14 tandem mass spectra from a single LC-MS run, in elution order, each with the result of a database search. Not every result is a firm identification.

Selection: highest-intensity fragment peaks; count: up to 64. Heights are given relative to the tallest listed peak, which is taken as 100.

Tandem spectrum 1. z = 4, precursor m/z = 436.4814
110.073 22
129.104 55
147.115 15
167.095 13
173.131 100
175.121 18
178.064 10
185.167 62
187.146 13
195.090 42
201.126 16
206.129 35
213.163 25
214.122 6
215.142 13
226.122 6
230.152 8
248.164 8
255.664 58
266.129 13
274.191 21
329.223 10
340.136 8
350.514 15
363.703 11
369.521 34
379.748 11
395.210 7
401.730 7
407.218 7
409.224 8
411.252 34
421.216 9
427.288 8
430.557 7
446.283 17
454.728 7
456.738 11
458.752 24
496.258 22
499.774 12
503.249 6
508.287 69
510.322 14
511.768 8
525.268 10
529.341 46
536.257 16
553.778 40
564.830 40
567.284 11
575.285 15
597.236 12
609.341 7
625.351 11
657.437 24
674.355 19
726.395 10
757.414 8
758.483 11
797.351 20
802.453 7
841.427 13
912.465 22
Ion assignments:
ion	m/z
immonium H	110.073
y1	175.121
y3	409.224
b7++	454.728
y4	496.258
b8++	503.249
b9++	567.284
y5	609.341
Best hit: KQHDRNEPQLSAYR at M+1
Confidence: 90%
Order not shown by the fragments: K1-E7, A12-Y13

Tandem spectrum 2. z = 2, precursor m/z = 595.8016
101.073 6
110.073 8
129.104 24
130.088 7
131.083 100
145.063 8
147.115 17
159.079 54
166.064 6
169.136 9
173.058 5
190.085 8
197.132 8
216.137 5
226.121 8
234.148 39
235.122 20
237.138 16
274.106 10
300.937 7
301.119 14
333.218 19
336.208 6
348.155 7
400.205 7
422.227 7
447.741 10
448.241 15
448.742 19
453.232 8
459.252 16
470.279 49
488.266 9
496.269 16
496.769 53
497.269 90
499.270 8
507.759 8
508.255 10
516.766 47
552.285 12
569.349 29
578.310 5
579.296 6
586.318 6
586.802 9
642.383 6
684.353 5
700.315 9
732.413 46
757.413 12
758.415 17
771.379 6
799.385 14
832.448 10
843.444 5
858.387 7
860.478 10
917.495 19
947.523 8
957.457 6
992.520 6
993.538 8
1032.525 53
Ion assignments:
ion	m/z
immonium Q	101.073
immonium H	110.073
y1-H2O	129.104
y1-NH3	130.088
a2	131.083
internal N(+0.98)G-CO	145.063
y1	147.115
b2	159.079
internal N(+0.98)G	173.058
y2-H2O	216.137
y2	234.148
internal VH	237.138
b3	274.106
internal N(+0.98)GQ	301.119
y3	333.218
internal VHV	336.208
internal YVH	400.205
y7-NH3++	422.227
y8++	459.252
y4	470.279
internal YVHV	499.270
y9-H2O++	507.759
y9-NH3++	508.255
y9++	516.766
y10++	552.285
y5	569.349
prec-H2O++	586.802
y6	732.413
y7-NH3	843.444
b8	858.387
y7	860.478
y8	917.495
b9	957.457
y9	1032.525
Best hit: SAN(+0.98)GQYVHVSK
Confidence: 99%
Order not shown by the fragments: none

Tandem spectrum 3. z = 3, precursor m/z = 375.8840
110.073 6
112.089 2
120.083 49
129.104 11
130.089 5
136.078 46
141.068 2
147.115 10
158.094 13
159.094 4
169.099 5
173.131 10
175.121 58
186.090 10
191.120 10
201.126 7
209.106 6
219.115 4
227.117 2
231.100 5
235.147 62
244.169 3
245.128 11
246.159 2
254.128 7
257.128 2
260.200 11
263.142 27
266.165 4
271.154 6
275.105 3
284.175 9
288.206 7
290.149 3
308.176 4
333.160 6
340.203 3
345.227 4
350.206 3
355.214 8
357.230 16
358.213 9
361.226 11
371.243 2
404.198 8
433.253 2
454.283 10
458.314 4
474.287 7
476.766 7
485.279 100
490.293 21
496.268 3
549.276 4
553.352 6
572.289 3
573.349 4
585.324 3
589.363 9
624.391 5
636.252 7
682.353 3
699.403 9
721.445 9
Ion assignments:
ion	m/z
immonium H	110.073
immonium F	120.083
y1-H2O	129.104
y1-NH3	130.089
y1	147.115
a2	191.120
b2	219.115
internal ANA	257.128
y2-H2O	266.165
y2	284.175
internal VAH	308.176
b3	333.160
y3	355.214
y7++	361.226
b4	404.198
y4	454.283
y5	553.352
b6	572.289
y6	624.391
y7	721.445
Best hit: FANAPAVVAHK at M+1
Confidence: 99%
Order not shown by the fragments: F1-A2

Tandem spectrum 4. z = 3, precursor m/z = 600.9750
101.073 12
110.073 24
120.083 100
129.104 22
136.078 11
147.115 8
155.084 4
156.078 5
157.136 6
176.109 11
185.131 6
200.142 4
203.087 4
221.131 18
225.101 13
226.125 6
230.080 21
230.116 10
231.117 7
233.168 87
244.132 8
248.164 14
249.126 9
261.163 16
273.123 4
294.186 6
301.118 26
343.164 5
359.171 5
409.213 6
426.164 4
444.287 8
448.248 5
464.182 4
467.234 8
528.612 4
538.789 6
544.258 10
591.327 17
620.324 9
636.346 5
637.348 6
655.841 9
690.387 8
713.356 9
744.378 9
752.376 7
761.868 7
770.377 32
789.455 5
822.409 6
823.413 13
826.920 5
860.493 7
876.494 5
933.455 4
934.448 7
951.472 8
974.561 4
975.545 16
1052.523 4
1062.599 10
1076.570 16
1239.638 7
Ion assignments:
ion	m/z
immonium F	120.083
y1-H2O	129.104
immonium Y	136.078
y1	147.115
internal KA	200.142
internal ND	230.080
a2	233.168
y2	248.164
b2	261.163
internal NDA	301.118
internal IND	343.164
y4	448.248
internal NDAY	464.182
y10++	538.789
y11++	620.324
y12++	655.841
y6	690.387
y13++	713.356
y14-NH3++	761.868
y14++	770.377
y7	789.455
y15++	826.920
y8	860.493
y10	1076.570
y11	1239.638
Best hit: FINDAYTDAVNKAETK at M+1
Confidence: 99%
Order not shown by the fragments: T7-D8, N11-K12, A13-E14

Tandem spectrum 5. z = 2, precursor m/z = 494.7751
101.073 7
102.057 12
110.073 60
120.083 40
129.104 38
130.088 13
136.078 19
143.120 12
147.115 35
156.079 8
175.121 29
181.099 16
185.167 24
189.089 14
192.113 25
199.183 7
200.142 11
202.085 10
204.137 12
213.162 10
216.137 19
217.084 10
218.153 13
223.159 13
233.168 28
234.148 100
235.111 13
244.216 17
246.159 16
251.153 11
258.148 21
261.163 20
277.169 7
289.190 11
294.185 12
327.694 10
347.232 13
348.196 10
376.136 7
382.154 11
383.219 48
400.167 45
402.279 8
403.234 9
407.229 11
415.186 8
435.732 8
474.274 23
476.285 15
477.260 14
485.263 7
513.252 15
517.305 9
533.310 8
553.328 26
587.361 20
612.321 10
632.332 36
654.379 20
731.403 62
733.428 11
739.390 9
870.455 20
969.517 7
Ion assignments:
ion	m/z
y1-H2O	129.104
y1-NH3	130.088
y1	147.115
y2-H2O	200.142
y2	218.153
b3	258.148
y3	289.190
y4	402.279
y5	517.305
y6	632.332
y7	731.403
Best hit: SGIVN(+0.98)DLAAK
Confidence: 99%
Order not shown by the fragments: S1-I3

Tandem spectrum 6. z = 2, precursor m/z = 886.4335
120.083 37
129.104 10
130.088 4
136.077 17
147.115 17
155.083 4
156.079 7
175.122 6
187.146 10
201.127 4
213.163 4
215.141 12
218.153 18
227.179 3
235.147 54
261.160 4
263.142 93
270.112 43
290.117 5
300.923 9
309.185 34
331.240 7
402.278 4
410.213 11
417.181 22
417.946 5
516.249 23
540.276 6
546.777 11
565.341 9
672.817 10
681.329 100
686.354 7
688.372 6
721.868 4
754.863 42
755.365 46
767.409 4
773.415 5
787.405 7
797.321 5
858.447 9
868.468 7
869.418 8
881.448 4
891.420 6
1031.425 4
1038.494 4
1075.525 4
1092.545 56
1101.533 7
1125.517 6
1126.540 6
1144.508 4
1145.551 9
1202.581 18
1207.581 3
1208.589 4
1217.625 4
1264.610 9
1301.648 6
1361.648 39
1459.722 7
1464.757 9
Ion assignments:
ion	m/z
immonium F	120.083
y1-H2O	129.104
y1-NH3	130.088
immonium Y	136.077
y1	147.115
internal PG	155.083
y2-NH3	201.127
y2	218.153
a2	235.147
b2	263.142
internal PGD	270.112
y3	331.240
y4	402.278
b3	410.213
internal FPGD	417.181
y10++	546.777
y5	565.341
y13-NH3++	672.817
y13++	681.329
y14++	754.863
y14++ iso1	755.365
y7	767.409
y8	881.448
y10-NH3	1075.525
y10	1092.545
y11	1207.581
y11 iso1	1208.589
y13	1361.648
Best hit: VYFPGDPNNSDYALAK at M+1
Confidence: 99%
Order not shown by the fragments: V1-Y2, P4-G5, P7-N8, S10-D11

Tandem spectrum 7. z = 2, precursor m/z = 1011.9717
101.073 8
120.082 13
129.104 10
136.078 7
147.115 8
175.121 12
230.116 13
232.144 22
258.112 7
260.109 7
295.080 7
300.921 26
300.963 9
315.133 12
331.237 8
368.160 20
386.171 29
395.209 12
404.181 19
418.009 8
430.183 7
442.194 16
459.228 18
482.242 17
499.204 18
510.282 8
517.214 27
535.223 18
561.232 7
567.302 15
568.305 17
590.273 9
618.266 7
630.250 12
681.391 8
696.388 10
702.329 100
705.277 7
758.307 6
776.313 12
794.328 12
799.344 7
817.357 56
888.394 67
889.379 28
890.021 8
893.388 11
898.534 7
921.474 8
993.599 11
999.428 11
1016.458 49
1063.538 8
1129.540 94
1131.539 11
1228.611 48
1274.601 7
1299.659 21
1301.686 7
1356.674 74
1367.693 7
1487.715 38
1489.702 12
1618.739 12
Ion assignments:
ion	m/z
immonium Q	101.073
immonium Y	136.078
y1	175.121
internal TGA	230.116
y2	232.144
b3-H2O	258.112
internal GAM	260.109
b4-H2O	315.133
b5-H2O	386.171
y3	395.209
b5	404.181
y4	482.242
b6-H2O	517.214
b6	535.223
y6	702.329
b8-H2O	705.277
b9-H2O	776.313
b9	794.328
y7-H2O	799.344
y7	817.357
y8	888.394
b10	893.388
y9-NH3	999.428
y9	1016.458
y10	1129.540
y11	1228.611
y12	1299.659
y13	1356.674
y14	1487.715
Best hit: SSTGAMMGAVLQAN(+0.98)GYSYGR at M+1
Confidence: 90%
Order not shown by the fragments: S1-A5, G15-Y16

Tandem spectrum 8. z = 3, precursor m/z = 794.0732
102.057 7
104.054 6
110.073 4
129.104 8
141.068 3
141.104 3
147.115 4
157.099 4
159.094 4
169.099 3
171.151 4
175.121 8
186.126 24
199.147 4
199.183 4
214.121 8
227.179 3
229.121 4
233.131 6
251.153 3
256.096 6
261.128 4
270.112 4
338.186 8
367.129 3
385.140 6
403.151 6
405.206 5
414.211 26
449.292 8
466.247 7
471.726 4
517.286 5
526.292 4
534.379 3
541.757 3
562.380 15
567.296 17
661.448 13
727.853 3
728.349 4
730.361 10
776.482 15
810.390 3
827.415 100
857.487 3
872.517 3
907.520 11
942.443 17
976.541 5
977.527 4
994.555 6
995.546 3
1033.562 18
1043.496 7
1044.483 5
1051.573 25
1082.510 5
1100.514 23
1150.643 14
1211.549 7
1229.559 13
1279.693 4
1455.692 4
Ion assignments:
ion	m/z
immonium E	102.057
immonium M	104.054
immonium H	110.073
internal GV-CO	129.104
internal GV	157.099
a2	171.151
y1	175.121
b2	199.147
internal VE	229.121
internal PY-CO	233.131
internal LH	251.153
internal PY	261.128
y2	338.186
internal EGTD	403.151
y6-H2O++	405.206
y6++	414.211
b4	449.292
y3	466.247
y7++	471.726
b10-H2O++	517.286
b10++	526.292
a5	534.379
y9-H2O++	541.757
b5	562.380
y4	567.296
b6	661.448
y5	730.361
b7	776.482
y6-NH3	810.390
y6	827.415
b8	907.520
y7	942.443
b9-H2O	976.541
b9	994.555
b10-H2O	1033.562
y8	1043.496
b10	1051.573
y9-H2O	1082.510
y9	1100.514
b11	1150.643
y10-H2O	1211.549
y10	1229.559
b12	1279.693
Best hit: VVLHLVDMSGVEGTDPYTQYR at M+1
Confidence: 99%
Order not shown by the fragments: L3-H4

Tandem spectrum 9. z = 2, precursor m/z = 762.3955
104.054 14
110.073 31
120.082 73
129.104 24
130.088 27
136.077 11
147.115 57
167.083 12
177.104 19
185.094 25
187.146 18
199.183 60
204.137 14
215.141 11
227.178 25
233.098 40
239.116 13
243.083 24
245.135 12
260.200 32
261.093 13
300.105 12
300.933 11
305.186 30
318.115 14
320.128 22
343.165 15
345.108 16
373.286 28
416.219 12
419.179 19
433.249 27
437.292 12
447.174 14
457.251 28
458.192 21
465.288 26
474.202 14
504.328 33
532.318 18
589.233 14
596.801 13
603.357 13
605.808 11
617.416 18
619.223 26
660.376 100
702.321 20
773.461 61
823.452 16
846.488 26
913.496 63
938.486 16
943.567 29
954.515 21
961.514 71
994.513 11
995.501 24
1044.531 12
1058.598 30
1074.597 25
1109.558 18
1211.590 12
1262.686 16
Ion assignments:
ion	m/z
immonium M	104.054
immonium F	120.082
y1-H2O	129.104
y1-NH3	130.088
y1	147.115
internal LI-CO	199.183
y2	204.137
internal LI	227.178
a2	233.098
b2-H2O	243.083
b2	261.093
b3-H2O	300.105
y3	305.186
b3	318.115
internal GFD	320.128
y4-NH3	416.219
y4	433.249
b4-H2O	447.174
y5	532.318
y6	603.357
b6-H2O	619.223
y7	660.376
y8	773.461
y10	943.567
y11	1058.598
y13	1262.686
Best hit: EMGFDGLIGAVQTGK at M+1
Confidence: 99%
Order not shown by the fragments: E1-M2, G6-L7

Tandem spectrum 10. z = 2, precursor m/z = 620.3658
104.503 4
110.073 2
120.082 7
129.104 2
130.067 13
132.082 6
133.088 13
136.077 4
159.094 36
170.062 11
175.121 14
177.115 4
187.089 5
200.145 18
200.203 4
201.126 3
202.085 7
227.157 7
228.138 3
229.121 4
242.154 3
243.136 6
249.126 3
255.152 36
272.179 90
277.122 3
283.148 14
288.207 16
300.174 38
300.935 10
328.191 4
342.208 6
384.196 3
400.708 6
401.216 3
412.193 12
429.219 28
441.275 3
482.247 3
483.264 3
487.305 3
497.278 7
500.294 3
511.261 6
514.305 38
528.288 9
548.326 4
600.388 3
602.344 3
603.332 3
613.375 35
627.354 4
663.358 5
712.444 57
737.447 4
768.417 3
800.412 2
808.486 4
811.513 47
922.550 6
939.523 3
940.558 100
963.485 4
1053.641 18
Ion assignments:
ion	m/z
immonium W	159.094
y1	175.121
internal EV-CO	201.126
internal EV	229.121
internal LE	243.136
a2	272.179
y2	288.207
b2	300.174
internal EVV	328.191
internal LEV	342.208
b3	429.219
internal LEVV	441.275
y4-NH3	497.278
a4	500.294
y4	514.305
b4	528.288
y5	613.375
b5	627.354
y6	712.444
y7	811.513
y8-H2O	922.550
y8	940.558
y9	1053.641
Best hit: WLEVVVPELR
Confidence: 99%
Order not shown by the fragments: P7-E8

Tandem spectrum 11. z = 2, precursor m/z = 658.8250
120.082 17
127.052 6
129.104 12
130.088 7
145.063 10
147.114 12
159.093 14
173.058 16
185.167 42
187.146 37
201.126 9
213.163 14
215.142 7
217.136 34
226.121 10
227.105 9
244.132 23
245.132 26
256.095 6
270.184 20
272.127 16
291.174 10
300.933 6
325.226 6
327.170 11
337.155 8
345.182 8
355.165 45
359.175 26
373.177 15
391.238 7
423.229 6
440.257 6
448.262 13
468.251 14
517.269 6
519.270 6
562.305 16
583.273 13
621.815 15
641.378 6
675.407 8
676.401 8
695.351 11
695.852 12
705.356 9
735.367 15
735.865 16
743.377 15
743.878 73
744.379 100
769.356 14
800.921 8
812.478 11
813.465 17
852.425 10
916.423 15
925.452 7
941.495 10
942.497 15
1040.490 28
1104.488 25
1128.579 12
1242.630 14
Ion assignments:
ion	m/z
immonium F	120.082
immonium W	159.093
a2	185.167
b2	213.163
b3	270.184
y4-CH4SO	519.270
y4	583.273
y5-CH4SO	705.356
y5	769.356
y6-CH4SO	852.425
y6	916.423
y8-CH4SO	1040.490
y8	1104.488
Best hit: IVGMFWFM(+15.99)NR
Confidence: 80%

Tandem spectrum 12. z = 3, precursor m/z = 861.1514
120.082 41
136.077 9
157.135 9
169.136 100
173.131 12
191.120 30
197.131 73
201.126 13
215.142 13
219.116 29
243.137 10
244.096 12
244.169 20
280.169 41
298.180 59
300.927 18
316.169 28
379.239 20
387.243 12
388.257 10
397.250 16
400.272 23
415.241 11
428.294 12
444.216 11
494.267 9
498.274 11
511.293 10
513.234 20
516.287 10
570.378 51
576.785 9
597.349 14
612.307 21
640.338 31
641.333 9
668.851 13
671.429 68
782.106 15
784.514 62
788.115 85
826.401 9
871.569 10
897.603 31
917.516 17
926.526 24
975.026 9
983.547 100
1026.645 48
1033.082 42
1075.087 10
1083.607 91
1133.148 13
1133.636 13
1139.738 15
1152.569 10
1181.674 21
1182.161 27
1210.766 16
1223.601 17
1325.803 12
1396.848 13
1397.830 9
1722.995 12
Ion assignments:
ion	m/z
immonium F	120.082
internal PV-CO	169.136
internal VT-CO	173.131
a2	191.120
internal PV	197.131
internal VT	201.126
internal LT	215.142
b2	219.116
internal IE	243.137
internal NE	244.096
y2	244.169
internal PVT-H2O	280.169
internal PVT	298.180
b3	316.169
a4	387.243
internal PVTV	397.250
y3	400.272
b4	415.241
internal TVNE	444.216
b5-H2O	498.274
internal PVTVN	511.293
internal PTQAD	513.234
b5	516.287
y5	570.378
b6-H2O	597.349
internal PVTVNE	640.338
y6	671.429
y7	784.514
y22+++	788.115
y8	897.603
y17-H2O++	917.516
y17++	926.526
y18-NH3++	975.026
y18++	983.547
y9	1026.645
y19++	1033.082
y20-NH3++	1075.087
y20++	1083.607
y21++	1133.148
y10	1139.738
y22++	1181.674
y11	1210.766
y12	1325.803
y13	1396.848
y16	1722.995
Best hit: FAPVTVNEPTQADAIEILTGIRPK at M+1
Confidence: 99%
Order not shown by the fragments: F1-A2, P9-Q11, G20-I21, P23-K24

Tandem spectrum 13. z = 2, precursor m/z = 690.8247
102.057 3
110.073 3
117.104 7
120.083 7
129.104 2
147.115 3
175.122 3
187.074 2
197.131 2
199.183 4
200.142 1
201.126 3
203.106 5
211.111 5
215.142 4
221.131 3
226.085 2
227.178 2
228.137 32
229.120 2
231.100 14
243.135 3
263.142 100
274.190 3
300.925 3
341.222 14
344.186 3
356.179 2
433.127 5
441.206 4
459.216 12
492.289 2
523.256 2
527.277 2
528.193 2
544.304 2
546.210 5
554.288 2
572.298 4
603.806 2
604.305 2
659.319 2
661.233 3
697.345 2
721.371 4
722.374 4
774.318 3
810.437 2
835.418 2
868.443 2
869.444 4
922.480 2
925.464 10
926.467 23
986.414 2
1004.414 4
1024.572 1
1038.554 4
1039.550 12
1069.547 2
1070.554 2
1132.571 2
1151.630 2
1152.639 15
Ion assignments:
ion	m/z
immonium E	102.057
immonium F	120.083
internal IS	201.126
a2	203.106
internal EI-CO	215.142
internal ID	229.120
b2	231.100
internal EI	243.135
y2	263.142
b3	344.186
internal SDDD	433.127
b4-H2O	441.206
b4	459.216
a5	544.304
b5-H2O	554.288
b5	572.298
b9-H2O	986.414
b9	1004.414
Best hit: TEIDISDDDLPF at M+1
Confidence: 99%
Order not shown by the fragments: T1-E2, S6-D9, P11-F12

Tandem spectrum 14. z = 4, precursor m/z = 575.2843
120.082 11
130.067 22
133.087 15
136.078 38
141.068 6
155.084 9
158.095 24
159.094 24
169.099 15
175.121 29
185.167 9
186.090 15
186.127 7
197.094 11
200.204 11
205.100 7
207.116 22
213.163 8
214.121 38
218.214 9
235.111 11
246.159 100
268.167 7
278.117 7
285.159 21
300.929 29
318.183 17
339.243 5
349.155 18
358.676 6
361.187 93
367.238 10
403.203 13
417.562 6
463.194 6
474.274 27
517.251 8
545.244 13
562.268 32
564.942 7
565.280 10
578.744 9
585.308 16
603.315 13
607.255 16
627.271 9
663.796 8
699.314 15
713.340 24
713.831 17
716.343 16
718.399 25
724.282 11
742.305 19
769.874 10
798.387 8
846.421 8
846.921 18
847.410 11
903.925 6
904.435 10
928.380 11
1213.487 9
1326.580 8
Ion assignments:
ion	m/z
immonium Y	136.078
internal PG	155.084
y1-NH3	158.095
immonium W	159.094
y1	175.121
internal IV-CO	185.167
internal NA	186.090
a2	186.127
b2-NH3	197.094
internal AY-CO	207.116
internal IV	213.163
b2	214.121
internal AY	235.111
y2	246.159
internal PGI	268.167
internal YN	278.117
b3	285.159
internal NAY	349.155
y3	361.187
internal PGIV	367.238
y4	474.274
b5-NH3	545.244
b5	562.268
y9++	578.744
y5-H2O	585.308
y5	603.315
b7-NH3	699.314
b7	716.343
y6	742.305
y7	928.380
Best hit: VNAYNPGIVLTPMWDEIDAR with an aluminium ion in place of three protons (+23.958 Da) (unlocalised)
Confidence: 90%

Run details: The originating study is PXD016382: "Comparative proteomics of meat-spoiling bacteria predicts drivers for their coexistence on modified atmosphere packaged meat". Sample conditions: material: bacterial cells; medium: meat simulation medium; time: exponential growth phase. Cleaved with trypsin. Acquisition details: instrument Q Exactive HF-X, fragmentation HCD.